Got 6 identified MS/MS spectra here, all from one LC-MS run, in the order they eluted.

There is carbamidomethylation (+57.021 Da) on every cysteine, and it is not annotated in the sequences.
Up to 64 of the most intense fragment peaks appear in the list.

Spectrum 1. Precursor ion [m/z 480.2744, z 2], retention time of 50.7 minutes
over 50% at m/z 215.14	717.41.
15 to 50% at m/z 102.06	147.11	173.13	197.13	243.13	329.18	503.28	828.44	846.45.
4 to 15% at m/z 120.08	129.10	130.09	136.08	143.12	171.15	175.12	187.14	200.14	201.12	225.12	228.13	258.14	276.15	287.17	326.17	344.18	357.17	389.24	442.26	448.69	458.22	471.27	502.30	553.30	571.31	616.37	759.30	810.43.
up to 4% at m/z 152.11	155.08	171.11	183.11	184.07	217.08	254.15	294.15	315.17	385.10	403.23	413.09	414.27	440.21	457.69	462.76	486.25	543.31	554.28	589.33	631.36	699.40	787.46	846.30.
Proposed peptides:
1. LETLNLEK [99%]
Monoisotopic mass: 958.5335 Da
Precursor mass error: +0.8 ppm
Cleavages seen: 7 of 7
Stretches of unproven order: none
What each peak is:
m/z 717.41: y6
m/z 215.14: a2
m/z 243.13: b2
m/z 846.45: y7
m/z 828.44: y7-H2O
m/z 503.28: y4
m/z 329.18: int(TLN)
m/z 147.11: y1
m/z 102.06: E immonium
m/z 129.10: y1-H2O
m/z 616.37: y5
m/z 389.24: y3
m/z 228.13: int(LN)
m/z 276.15: y2
m/z 571.31: b5
m/z 130.09: y1-NH3
m/z 442.26: int(TLNL)
m/z 357.17: int(NLE)
m/z 258.14: y2-H2O
m/z 344.18: b3
m/z 200.14: int(LN-CO)
m/z 553.30: b5-H2O
m/z 326.17: b3-H2O
m/z 225.12: b2-H2O
m/z 486.25: y4-NH3
m/z 699.40: y6-H2O
m/z 554.28: b5-NH3
m/z 543.31: a5

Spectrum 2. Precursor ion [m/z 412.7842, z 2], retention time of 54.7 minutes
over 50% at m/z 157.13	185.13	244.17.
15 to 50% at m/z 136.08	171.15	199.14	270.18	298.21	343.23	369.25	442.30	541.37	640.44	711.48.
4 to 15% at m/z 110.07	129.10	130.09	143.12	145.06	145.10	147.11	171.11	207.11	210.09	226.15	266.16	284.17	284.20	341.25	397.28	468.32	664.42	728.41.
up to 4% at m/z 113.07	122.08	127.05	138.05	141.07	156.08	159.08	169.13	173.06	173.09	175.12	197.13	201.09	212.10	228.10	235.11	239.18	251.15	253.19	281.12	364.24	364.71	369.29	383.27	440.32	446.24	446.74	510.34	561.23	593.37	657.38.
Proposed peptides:
1. IAVVVVPK [99%]
Monoisotopic mass: 823.5531 Da
Precursor mass error: +0.9 ppm
Cleavages seen: 7 of 7
Stretches of unproven order: none
What each peak is:
m/z 244.17: y2
m/z 185.13: b2
m/z 157.13: a2
m/z 640.44: y6
m/z 298.21: int(VVV)
m/z 369.25: int(AVVV)
m/z 711.48: y7
m/z 199.14: int(VV)
m/z 541.37: y5
m/z 171.15: int(VV-CO)
m/z 343.23: y3
m/z 442.30: y4
m/z 270.18: int(AVV)
m/z 147.11: y1
m/z 226.15: y2-H2O
m/z 129.10: y1-H2O
m/z 130.09: y1-NH3
m/z 397.28: int(VVVV)
m/z 284.20: b3
m/z 171.11: int(AV)
m/z 143.12: int(AV-CO)
m/z 383.27: b4
m/z 197.13: int(VP)
m/z 169.13: int(VP-CO)

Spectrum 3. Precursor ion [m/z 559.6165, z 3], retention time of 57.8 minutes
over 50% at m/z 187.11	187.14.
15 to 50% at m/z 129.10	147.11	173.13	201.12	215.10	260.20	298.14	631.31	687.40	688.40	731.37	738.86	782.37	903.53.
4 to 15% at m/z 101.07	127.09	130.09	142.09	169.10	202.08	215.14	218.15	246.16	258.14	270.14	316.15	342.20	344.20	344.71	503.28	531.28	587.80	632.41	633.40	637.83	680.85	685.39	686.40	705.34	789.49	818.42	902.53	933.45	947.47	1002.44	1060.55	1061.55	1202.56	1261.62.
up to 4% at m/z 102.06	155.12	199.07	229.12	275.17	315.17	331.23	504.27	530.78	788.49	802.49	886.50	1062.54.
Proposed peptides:
1. LSSDNVKDLSDDIQK [99%]
Monoisotopic mass: 1675.8265 Da
Precursor mass error: +0.7 ppm
Cleavages seen: 10 of 14
Stretches of unproven order: S3-D4, N5-V6, S10-D11, D12-I13
What each peak is:
m/z 173.13: a2
m/z 782.37: y14++
m/z 201.12: b2
m/z 129.10: y1-H2O
m/z 298.14: int(DLS-H2O)
m/z 147.11: y1
m/z 738.86: y13++
m/z 818.42: y7
m/z 1061.55: y9
m/z 316.15: int(DLS)
m/z 130.09: y1-NH3
m/z 933.45: y8
m/z 101.07: Q immonium
m/z 705.34: y6
m/z 258.14: y2-NH3
m/z 637.83: y11++
m/z 503.28: y4
m/z 270.14: b3-H2O
m/z 531.28: y9++
m/z 275.17: y2

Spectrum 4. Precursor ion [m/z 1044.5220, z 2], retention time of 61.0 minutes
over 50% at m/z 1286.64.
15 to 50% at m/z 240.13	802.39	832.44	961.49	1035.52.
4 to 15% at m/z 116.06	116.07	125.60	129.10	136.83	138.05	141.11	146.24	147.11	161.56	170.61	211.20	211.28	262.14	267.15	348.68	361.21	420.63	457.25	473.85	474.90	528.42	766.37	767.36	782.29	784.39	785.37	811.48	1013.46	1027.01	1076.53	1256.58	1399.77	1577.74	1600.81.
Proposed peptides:
1. EKTENSLPLDEPSTSVVDK [90%]
Monoisotopic mass: 2087.0270 Da
Precursor mass error: +1.2 ppm
Cleavages seen: 8 of 18
Stretches of unproven order: E1-E4, N5-L7, P8-L9, P12-V16
What each peak is:
m/z 1286.64: y12
m/z 832.44: y8
m/z 802.39: b7
m/z 1035.52: precursor-H2O++
m/z 961.49: y9
m/z 240.13: b2-H2O
m/z 784.39: b7-H2O
m/z 361.21: y3
m/z 147.11: y1
m/z 785.37: b7-NH3
m/z 129.10: y1-H2O
m/z 1076.53: y10
m/z 1600.81: y15
m/z 262.14: y2

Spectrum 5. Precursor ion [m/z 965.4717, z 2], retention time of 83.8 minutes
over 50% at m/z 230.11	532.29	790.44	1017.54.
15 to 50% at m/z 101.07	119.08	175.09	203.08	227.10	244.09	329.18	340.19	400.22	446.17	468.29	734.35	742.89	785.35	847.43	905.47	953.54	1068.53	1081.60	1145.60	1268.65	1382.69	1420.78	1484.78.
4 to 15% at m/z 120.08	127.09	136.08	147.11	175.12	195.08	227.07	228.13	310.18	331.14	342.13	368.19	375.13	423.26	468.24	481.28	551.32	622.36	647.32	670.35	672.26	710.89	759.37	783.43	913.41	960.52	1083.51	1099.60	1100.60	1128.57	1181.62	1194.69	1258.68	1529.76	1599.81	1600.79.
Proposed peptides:
1. AMQDPEIQGILSDPIM[Oxidation]R [99%]
Monoisotopic mass: 1928.9336 Da
Precursor mass error: -2.5 ppm
Cleavages seen: 12 of 16
Stretches of unproven order: A1-M2, P5-E6, P14-M16
What each peak is:
m/z 532.29: y4
m/z 1017.54: y9
m/z 847.43: y7
m/z 244.09: int(QD)
m/z 1145.60: y10
m/z 742.89: y13++
m/z 1484.78: y13
m/z 734.35: y6
m/z 468.29: y4-CH4SO
m/z 227.10: int(PE)
m/z 446.17: b4
m/z 101.07: Q immonium
m/z 953.54: y9-CH4SO
m/z 785.35: b7
m/z 1081.60: y10-CH4SO
m/z 1420.78: y13-CH4SO
m/z 340.19: int(PEI)
m/z 175.09: a2
m/z 203.08: b2
m/z 331.14: b3
m/z 783.43: y7-CH4SO
m/z 1258.68: y11
m/z 342.13: int(DPE)
m/z 647.32: y5
m/z 672.26: b6
m/z 175.12: y1
m/z 913.41: b8
m/z 375.13: int(MQD)
m/z 1599.81: y14
m/z 468.24: int(PEIQ)
m/z 960.52: y8
m/z 670.35: y6-CH4SO
m/z 1083.51: b10
m/z 1128.57: y10-NH3
m/z 710.89: y13-CH4SO++
m/z 1194.69: y11-CH4SO
Another precursor seems to contribute: TQVAFNSLYDPAAQIYK (2+), giving y1 147.11, b2 230.11, y2 310.18, b3 329.18, b4 400.22, y3 423.26, y4 551.32, y5 622.36, y7 790.44, y8 905.47, y9 1068.53, y10 1181.62, y11 1268.65, y12 1382.69, y13 1529.76, y14 1600.79

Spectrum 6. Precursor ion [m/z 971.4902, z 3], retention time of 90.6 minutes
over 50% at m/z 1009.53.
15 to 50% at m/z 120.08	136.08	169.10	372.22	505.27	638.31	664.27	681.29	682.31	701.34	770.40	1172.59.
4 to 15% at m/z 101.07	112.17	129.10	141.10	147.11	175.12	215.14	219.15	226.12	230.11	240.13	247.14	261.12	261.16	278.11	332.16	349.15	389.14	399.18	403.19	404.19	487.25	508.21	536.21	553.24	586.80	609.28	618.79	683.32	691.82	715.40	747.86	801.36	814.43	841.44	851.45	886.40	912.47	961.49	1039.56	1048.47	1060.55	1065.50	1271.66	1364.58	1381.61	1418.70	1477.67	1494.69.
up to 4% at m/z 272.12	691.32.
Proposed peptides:
1. YNAGFQPSSLSTQLFVYPAAPSVDPQK [99%]
Monoisotopic mass: 2911.4392 Da
Precursor mass error: +3.3 ppm
Cleavages seen: 14 of 26
Stretches of unproven order: Y1-N2, G4-F5, P7-L10, S11-F15, P21-V23, P25-Q26
What each peak is:
m/z 1009.53: y10
m/z 770.40: y7
m/z 120.08: F immonium
m/z 372.22: y3
m/z 1172.59: y11
m/z 681.29: b6
m/z 505.27: y10++
m/z 136.08: Y immonium
m/z 701.34: y13-NH3++
m/z 664.27: b6-NH3
m/z 169.10: int(PA)
m/z 240.13: int(PAA)
m/z 841.44: y8
m/z 586.80: y11++
m/z 399.18: int(PSVD)
m/z 912.47: y9
m/z 278.11: b2
m/z 1271.66: y12
m/z 226.12: int(QP)
m/z 553.24: b5
m/z 487.25: y4
m/z 403.19: int(YPAA)
m/z 101.07: Q immonium
m/z 247.14: int(FV)
m/z 141.10: int(PA-CO)
m/z 536.21: b5-NH3
m/z 230.11: int(TQ)
m/z 261.16: int(LF)
m/z 404.19: int(AGFQ)
m/z 129.10: y1-H2O
m/z 147.11: y1
m/z 1065.50: b10
m/z 389.14: b4-NH3
m/z 349.15: b3
m/z 332.16: int(YPA)
m/z 1477.67: b14-NH3
m/z 261.12: int(YP)
m/z 219.15: int(FV-CO)
m/z 1048.47: b10-NH3
m/z 272.12: int(PSS)

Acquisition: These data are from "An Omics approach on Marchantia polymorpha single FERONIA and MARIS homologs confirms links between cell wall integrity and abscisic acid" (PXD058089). The sample was prepared from Marchantia polymorpha. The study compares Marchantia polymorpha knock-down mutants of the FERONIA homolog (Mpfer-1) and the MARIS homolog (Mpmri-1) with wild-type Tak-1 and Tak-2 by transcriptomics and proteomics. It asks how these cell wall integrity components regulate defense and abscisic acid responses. Digestion enzyme: trypsin. Note that the data were acquired on Q Exactive Plus with HCD fragmentation.